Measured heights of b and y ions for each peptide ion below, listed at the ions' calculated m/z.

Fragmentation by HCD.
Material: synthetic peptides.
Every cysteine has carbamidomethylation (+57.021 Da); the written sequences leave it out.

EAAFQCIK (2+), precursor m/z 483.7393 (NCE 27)
pic 147.113 intensité 25 = y(1),
pic 201.087 intensité 20 = b(2),
pic 260.197 intensité 10 = y(2),
pic 272.124 intensité 6 = b(3),
pic 348.181 intensité 44 = y(5)²⁺,
pic 383.699 intensité 16 = y(6)²⁺,
pic 419.218 intensité 2 = y(7)²⁺,
pic 420.228 intensité 56 = y(3),
pic 548.286 intensité 100 = y(4),
pic 695.354 intensité 81 = y(5),
pic 766.392 intensité 78 = y(6),
pic 837.429 intensité 8 = y(7)

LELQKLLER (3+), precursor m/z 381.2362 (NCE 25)
pic 175.119 intensité 15 = y(1),
pic 243.134 intensité 34 = b(2),
pic 304.162 intensité 12 = y(2),
pic 329.716 intensité 10 = y(5)²⁺,
pic 356.218 intensité 2 = b(3),
pic 393.745 intensité 12 = y(6)²⁺,
pic 417.246 intensité 36 = y(3),
pic 450.287 intensité 100 = y(7)²⁺,
pic 484.277 intensité 2 = b(4),
pic 514.809 intensité 98 = y(8)²⁺,
pic 530.330 intensité 38 = y(4),
pic 612.372 intensité 4 = b(5),
pic 658.425 intensité 51 = y(5),
pic 725.456 intensité 3 = b(6),
pic 786.483 intensité 10 = y(6)

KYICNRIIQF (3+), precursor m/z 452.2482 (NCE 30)
pic 166.086 intensité 100 = y(1),
pic 292.166 intensité 6 = b(2),
pic 294.145 intensité 4 = y(2),
pic 405.250 intensité 6 = b(3),
pic 418.216 intensité 57 = b(6)²⁺,
pic 474.758 intensité 86 = b(7)²⁺,
pic 531.300 intensité 97 = b(8)²⁺,
pic 595.329 intensité 36 = b(9)²⁺,
pic 835.424 intensité 3 = b(6),
pic 948.508 intensité 7 = b(7)

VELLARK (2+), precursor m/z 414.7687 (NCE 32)
pic 147.113 intensité 1 = y(1),
pic 229.118 intensité 51 = b(2),
pic 244.171 intensité 2 = y(4)²⁺,
pic 300.713 intensité 7 = y(5)²⁺,
pic 303.214 intensité 2 = y(2),
pic 342.202 intensité 6 = b(3),
pic 365.235 intensité 6 = y(6)²⁺,
pic 374.251 intensité 24 = y(3),
pic 487.335 intensité 45 = y(4),
pic 600.419 intensité 100 = y(5),
pic 729.462 intensité 53 = y(6)

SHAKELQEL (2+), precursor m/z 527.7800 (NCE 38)
pic 132.102 intensité 30 = y(1),
pic 225.098 intensité 100 = b(2),
pic 261.145 intensité 3 = y(2),
pic 296.135 intensité 37 = b(3),
pic 333.682 intensité 5 = b(6)²⁺,
pic 389.203 intensité 7 = y(3),
pic 397.711 intensité 2 = b(7)²⁺,
pic 424.230 intensité 6 = b(4),
pic 553.273 intensité 20 = b(5),
pic 666.357 intensité 14 = b(6),
pic 794.416 intensité 9 = b(7),
pic 830.462 intensité 9 = y(7),
pic 923.458 intensité 3 = b(8)

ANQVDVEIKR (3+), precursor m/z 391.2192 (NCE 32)
pic 175.119 intensité 50 = y(1),
pic 186.087 intensité 20 = b(2),
pic 208.653 intensité 9 = y(3)²⁺,
pic 273.174 intensité 5 = y(4)²⁺,
pic 303.214 intensité 27 = y(2),
pic 314.146 intensité 3 = b(3),
pic 322.708 intensité 30 = y(5)²⁺,
pic 380.222 intensité 47 = y(6)²⁺,
pic 416.298 intensité 48 = y(3),
pic 429.756 intensité 15 = y(7)²⁺,
pic 493.785 intensité 3 = y(8)²⁺,
pic 499.269 intensité 2 = b(9)²⁺,
pic 545.341 intensité 88 = y(4),
pic 550.807 intensité 3 = y(9)²⁺,
pic 644.409 intensité 47 = y(5),
pic 759.436 intensité 100 = y(6),
pic 858.504 intensité 14 = y(7)

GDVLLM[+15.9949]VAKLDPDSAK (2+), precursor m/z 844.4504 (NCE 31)
pic 147.113 intensité 9 = y(1),
pic 218.150 intensité 7 = y(2),
pic 272.124 intensité 40 = b(3),
pic 305.182 intensité 20 = y(3),
pic 385.208 intensité 26 = b(4),
pic 420.209 intensité 3 = y(4),
pic 498.292 intensité 12 = b(5),
pic 517.262 intensité 100 = y(5),
pic 595.808 intensité 7 = y(11)²⁺,
pic 632.289 intensité 12 = y(6),
pic 645.328 intensité 10 = b(6),
pic 652.350 intensité 10 = y(12)²⁺,
pic 708.892 intensité 7 = y(13)²⁺,
pic 744.396 intensité 5 = b(7),
pic 745.373 intensité 14 = y(7),
pic 758.426 intensité 6 = y(14)²⁺,
pic 771.398 intensité 2 = b(15)²⁺,
pic 815.433 intensité 3 = b(8),
pic 873.468 intensité 15 = y(8),
pic 944.505 intensité 30 = y(9),
pic 1043.573 intensité 22 = y(10),
pic 1056.612 intensité 5 = b(10),
pic 1171.639 intensité 23 = b(11),
pic 1190.609 intensité 14 = y(11),
pic 1303.693 intensité 8 = y(12),
pic 1383.719 intensité 3 = b(13)

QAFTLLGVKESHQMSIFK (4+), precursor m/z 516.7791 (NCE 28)
pic 147.113 intensité 25 = y(1),
pic 200.103 intensité 9 = b(2),
pic 294.181 intensité 21 = y(2),
pic 377.202 intensité 5 = y(6)²⁺,
pic 407.265 intensité 2 = y(3),
pic 437.907 intensité 4 = b(12)³⁺,
pic 445.731 intensité 5 = y(7)²⁺,
pic 464.243 intensité 21 = y(12)³⁺,
pic 489.247 intensité 18 = y(8)²⁺,
pic 494.297 intensité 14 = y(4),
pic 501.938 intensité 42 = y(13)³⁺,
pic 539.632 intensité 56 = y(14)³⁺,
pic 553.769 intensité 5 = y(9)²⁺,
pic 573.315 intensité 75 = y(15)³⁺,
pic 617.816 intensité 23 = y(10)²⁺,
pic 622.338 intensité 37 = y(16)³⁺,
pic 625.338 intensité 25 = y(5),
pic 646.017 intensité 4 = y(17)³⁺,
pic 656.356 intensité 5 = b(12)²⁺,
pic 667.350 intensité 12 = y(11)²⁺,
pic 695.861 intensité 100 = y(12)²⁺,
pic 752.403 intensité 72 = y(13)²⁺,
pic 753.396 intensité 49 = y(6),
pic 808.945 intensité 19 = y(14)²⁺,
pic 859.469 intensité 14 = y(15)²⁺,
pic 890.455 intensité 2 = y(7),
pic 977.487 intensité 5 = y(8),
pic 1106.530 intensité 5 = y(9)

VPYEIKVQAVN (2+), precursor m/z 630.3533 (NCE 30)
pic 133.061 intensité 51 = y(1),
pic 197.128 intensité 32 = b(2),
pic 232.129 intensité 12 = y(2),
pic 360.192 intensité 8 = b(3),
pic 431.225 intensité 7 = y(4),
pic 489.234 intensité 13 = b(4),
pic 514.792 intensité 47 = b(9)²⁺,
pic 564.327 intensité 18 = b(10)²⁺,
pic 580.819 intensité 100 = y(10)²⁺,
pic 602.318 intensité 19 = b(5),
pic 658.388 intensité 16 = y(6),
pic 730.413 intensité 9 = b(6),
pic 771.472 intensité 17 = y(7),
pic 829.482 intensité 13 = b(7),
pic 900.515 intensité 37 = y(8),
pic 957.540 intensité 7 = b(8),
pic 1028.578 intensité 41 = b(9),
pic 1063.578 intensité 39 = y(9),
pic 1127.646 intensité 8 = b(10),
pic 1160.631 intensité 7 = y(10)